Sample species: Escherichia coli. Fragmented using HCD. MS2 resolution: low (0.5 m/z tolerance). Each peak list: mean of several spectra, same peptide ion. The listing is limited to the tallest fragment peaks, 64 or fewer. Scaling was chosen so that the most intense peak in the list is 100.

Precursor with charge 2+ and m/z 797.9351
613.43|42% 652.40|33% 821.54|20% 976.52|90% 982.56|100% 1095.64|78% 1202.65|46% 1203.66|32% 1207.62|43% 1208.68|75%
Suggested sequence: KEELLTTQEEL(+6)QK, highly likely, 90%
Formula: C62[13C]6H117N17O26
Calculated mass: 1593.8557 Da
Explained intensity: 59%
Cleavages seen: 4 of 12
Protein's organism: Escherichia coli
Peak annotations: 652.40: y5, 982.56: y8, 1095.64: y9, 1208.68: y10, 613.43: b5